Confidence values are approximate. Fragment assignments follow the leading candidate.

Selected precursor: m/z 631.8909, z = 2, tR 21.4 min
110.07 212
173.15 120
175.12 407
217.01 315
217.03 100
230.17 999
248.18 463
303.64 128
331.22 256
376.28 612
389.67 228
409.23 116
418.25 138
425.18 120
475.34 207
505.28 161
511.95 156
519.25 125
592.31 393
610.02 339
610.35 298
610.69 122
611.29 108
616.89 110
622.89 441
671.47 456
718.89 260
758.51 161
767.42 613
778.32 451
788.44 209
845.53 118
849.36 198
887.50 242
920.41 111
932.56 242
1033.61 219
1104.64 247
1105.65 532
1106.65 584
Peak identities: y_1 at 376.28 | y_2 at 475.34 | y_4 at 671.47 | y_5 at 758.51 | y_6 at 845.53 | y_7 at 932.56 | b_1 at 331.22 | b_2 at 418.25 | b_3 at 505.28 | b_4 at 592.31 | b_6 at 788.44 | b_7 at 887.50 | precursor-H2O(2+) at 622.89 | intact tag at 230.17
Peptide candidates:
1. [TMT6plex]-TSSSPVVK[TMT6plex], 99%
Modifications: a TMT 6/10/11-plex tag on the N-terminus and a TMT 6/10/11-plex tag on K8 | Calculated mass: 1261.7647 Da | Mass error: +2.0 ppm | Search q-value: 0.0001 | Order not fixed by the main ion series: P5-V6

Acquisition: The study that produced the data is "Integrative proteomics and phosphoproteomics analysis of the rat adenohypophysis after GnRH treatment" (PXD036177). The biological source of the sample is Rattus norvegicus. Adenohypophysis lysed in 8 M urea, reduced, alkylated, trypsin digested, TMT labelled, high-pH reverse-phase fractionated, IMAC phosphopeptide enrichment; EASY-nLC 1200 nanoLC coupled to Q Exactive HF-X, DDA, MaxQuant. Sample conditions: material: adenohypophysis; multiplexed conditions: negative control and GnRH (gonadorelin) treated. The protease here was trypsin. Note that fragmentation was by HCD.